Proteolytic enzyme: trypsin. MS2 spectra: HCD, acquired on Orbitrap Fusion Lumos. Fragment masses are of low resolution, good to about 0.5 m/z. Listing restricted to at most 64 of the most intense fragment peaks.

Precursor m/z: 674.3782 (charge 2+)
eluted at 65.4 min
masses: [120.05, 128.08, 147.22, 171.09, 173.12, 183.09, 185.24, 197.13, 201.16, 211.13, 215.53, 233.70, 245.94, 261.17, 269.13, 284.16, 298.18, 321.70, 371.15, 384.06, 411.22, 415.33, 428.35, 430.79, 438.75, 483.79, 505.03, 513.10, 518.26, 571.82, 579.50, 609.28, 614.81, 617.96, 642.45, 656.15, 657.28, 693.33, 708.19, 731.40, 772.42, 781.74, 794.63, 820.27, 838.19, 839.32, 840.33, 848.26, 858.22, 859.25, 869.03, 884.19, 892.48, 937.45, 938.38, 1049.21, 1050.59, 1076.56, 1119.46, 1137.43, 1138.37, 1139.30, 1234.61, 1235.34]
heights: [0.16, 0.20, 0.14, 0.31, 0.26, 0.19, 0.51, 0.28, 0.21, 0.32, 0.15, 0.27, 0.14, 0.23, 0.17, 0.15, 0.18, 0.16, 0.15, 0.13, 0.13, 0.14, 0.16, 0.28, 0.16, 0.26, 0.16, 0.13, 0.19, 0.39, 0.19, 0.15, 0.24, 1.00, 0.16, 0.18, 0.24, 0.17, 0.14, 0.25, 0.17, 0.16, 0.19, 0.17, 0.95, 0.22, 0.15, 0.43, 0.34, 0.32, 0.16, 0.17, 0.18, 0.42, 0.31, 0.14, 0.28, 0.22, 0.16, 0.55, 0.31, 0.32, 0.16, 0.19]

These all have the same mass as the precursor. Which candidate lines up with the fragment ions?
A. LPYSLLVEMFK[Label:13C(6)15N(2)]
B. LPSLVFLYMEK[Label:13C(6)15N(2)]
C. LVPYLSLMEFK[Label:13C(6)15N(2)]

B
b and y ions matched in the spectrum: 4 for A, 12 for B and 3 for C.

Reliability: 99%
Interpreted peaks: y2 = 284.16; y3 = 415.33; y6 = 838.19; y7 = 937.45; y8 = 1050.59; y9 = 1137.43; y10 = 1234.61; y10 2+ = 617.96; b2 = 211.13; b3 = 298.18; b4 = 411.22; b6 = 657.28; y6-H2O = 820.27; y9-H2O = 1119.46; a2 = 183.09; imm F = 120.05; y6 isotope = 839.32; y7 isotope = 938.38; y9 isotope = 1138.37